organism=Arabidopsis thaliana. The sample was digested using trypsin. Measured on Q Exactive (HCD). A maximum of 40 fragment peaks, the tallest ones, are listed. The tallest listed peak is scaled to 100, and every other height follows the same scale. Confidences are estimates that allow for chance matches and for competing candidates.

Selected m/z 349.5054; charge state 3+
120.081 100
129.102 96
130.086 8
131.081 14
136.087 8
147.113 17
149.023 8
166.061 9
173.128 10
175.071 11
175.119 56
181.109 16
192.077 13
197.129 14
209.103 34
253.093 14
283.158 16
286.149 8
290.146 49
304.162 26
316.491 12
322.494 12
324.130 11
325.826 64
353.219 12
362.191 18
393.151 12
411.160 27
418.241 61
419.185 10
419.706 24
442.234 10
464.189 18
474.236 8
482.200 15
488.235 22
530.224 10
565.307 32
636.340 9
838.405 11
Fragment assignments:
175.12 y(1)
290.15 y(2)
418.24 y(3)
565.31 y(4)
283.16 y(4)++
636.34 y(5)
362.19 y(6)++
838.41 y(7)
419.71 y(7)++
488.24 y(8)++
325.83 y(8)+++
209.10 b(2)
324.13 b(3)
411.16 b(4)
482.20 b(5)
393.15 b(4)-H2O
464.19 b(5)-H2O
181.11 a(2)
253.09 internal-HD
120.08 Imm-F
Suggested sequence: AHDSAFKDR
Est. probability: 99%
Modifications: none | Molecular formula: C44H67N15O15 | Calculated monoisotopic mass: 1045.4941 Da | Precursor mass error: +0.3 ppm | Share of listed intensity explained: 66% | Backbone bonds with an ion: 8 of 8 | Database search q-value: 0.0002 | Neutral mass: 1045.494 Da | Residues the ladder does not order: none